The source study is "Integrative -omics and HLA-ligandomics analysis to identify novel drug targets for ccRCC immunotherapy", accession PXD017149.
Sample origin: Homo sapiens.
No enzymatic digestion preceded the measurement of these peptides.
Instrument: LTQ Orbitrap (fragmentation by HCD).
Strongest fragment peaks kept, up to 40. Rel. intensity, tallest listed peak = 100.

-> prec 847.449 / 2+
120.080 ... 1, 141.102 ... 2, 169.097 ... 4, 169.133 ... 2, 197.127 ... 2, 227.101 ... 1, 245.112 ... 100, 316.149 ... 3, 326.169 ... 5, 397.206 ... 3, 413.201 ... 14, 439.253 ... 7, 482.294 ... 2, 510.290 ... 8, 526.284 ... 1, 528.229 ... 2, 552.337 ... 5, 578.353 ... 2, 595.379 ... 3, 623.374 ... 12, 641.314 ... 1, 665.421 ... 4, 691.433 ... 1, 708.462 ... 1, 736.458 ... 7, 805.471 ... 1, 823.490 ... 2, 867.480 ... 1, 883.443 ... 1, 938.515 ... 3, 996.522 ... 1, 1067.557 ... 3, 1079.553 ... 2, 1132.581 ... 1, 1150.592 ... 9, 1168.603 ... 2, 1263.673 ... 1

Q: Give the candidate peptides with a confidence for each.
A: APVELILSDETLPAPE (confident)

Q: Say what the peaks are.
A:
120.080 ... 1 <?>, 141.102 ... 2 <a2>, 169.097 ... 4 <b2>, 169.133 ... 2 <internal-PV-CO>, 197.127 ... 2 <internal-PV>, 227.101 ... 1 <y2-H2O>, 245.112 ... 100 <y2>, 316.149 ... 3 <y3>, 326.169 ... 5 <internal-PVE>, 397.206 ... 3 <b4>, 413.201 ... 14 <y4>, 439.253 ... 7 <internal-PVEL>, 482.294 ... 2 <a5>, 510.290 ... 8 <b5>, 526.284 ... 1 <y5>, 528.229 ... 2 <?>, 552.337 ... 5 <internal-PVELI>, 578.353 ... 2 <?>, 595.379 ... 3 <a6>, 623.374 ... 12 <b6>, 641.314 ... 1 <?>, 665.421 ... 4 <internal-PVELIL>, 691.433 ... 1 <?>, 708.462 ... 1 <a7>, 736.458 ... 7 <b7>, 805.471 ... 1 <b8-H2O>, 823.490 ... 2 <b8>, 867.480 ... 1 <?>, 883.443 ... 1 <?>, 938.515 ... 3 <b9>, 996.522 ... 1 <?>, 1067.557 ... 3 <b10>, 1079.553 ... 2 <?>, 1132.581 ... 1 <?>, 1150.592 ... 9 <b11-H2O>, 1168.603 ... 2 <b11>, 1263.673 ... 1 <b12-H2O>

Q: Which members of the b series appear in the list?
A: b2, b4, b5, b6, b7, b8, b9, b10 and b11.

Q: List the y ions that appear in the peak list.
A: y2, y3, y4 and y5.